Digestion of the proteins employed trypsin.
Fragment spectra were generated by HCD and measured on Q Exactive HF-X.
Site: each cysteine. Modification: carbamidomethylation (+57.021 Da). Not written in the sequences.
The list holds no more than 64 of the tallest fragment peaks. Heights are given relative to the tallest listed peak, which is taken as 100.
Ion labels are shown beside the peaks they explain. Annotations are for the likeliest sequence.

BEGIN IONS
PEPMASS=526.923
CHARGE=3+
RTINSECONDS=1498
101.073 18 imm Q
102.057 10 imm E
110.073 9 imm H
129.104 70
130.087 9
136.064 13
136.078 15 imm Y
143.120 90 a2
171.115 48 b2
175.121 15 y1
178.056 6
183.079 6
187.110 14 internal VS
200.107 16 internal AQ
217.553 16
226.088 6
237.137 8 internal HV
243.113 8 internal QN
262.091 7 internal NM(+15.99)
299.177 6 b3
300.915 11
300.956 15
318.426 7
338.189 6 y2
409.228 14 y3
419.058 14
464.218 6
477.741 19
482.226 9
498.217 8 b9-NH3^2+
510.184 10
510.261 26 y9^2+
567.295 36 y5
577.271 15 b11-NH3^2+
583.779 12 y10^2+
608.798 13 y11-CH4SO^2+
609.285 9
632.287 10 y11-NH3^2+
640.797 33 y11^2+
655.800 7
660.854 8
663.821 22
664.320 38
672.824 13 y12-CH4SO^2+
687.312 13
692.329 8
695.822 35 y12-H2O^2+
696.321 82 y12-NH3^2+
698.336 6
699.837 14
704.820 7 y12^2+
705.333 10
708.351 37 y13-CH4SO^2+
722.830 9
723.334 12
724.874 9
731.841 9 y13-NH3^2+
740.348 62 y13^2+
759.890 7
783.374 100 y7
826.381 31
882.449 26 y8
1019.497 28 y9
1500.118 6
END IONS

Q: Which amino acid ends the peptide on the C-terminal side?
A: R = arginine.

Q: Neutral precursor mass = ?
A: Take the m/z, subtract 1.00728, multiply what remains by 3, and you get 1577.747 Da.

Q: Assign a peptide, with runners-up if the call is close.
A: VAQNM(+15.99)HVSEGTAYR, firm, 99%

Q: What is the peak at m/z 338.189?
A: The signal at m/z 338.189 is annotated y2: the last 2 residues (YR), charge 1+.

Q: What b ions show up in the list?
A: b2 and b3.

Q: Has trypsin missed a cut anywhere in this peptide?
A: No.

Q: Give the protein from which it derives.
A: CBS domain-containing protein (BTBSAS_10193, A0A1D2KCF5, Brochothrix thermosphacta), residues 26 to 39.